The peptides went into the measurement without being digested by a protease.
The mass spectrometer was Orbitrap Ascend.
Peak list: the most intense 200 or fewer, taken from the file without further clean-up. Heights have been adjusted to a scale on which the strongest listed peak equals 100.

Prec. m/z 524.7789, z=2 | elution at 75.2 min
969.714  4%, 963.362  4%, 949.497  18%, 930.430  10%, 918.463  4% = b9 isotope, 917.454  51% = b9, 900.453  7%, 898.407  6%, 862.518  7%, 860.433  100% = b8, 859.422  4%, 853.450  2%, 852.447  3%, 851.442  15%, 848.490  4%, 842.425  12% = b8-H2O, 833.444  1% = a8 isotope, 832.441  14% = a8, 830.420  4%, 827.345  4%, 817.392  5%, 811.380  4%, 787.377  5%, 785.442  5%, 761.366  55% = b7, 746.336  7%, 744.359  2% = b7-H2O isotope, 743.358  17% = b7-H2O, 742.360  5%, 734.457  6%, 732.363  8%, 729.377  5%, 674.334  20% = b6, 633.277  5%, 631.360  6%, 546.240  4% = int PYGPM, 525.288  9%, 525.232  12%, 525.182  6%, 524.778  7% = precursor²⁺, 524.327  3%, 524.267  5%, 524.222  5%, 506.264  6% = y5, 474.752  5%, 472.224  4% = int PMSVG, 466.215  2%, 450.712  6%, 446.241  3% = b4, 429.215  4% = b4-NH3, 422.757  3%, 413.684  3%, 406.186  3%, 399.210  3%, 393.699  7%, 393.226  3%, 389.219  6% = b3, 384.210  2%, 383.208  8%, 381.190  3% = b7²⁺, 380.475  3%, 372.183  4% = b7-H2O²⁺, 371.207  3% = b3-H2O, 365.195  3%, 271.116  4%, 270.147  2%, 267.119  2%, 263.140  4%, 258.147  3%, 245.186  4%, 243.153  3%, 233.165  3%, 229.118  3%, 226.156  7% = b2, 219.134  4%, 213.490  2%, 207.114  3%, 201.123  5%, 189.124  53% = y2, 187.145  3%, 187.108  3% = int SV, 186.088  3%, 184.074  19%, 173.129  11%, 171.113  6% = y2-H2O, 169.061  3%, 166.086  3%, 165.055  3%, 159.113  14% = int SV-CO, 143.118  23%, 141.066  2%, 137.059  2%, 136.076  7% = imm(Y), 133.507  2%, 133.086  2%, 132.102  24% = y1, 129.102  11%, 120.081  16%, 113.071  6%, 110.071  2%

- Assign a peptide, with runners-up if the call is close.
  KPYGPMSVGL
Est. probability: 99%
Not ruled out: none found

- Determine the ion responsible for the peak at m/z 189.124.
  Identity of m/z 189.124: y2 - the last 2 residues (GL), charge 1+.

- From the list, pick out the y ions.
  y1, y2 and y5.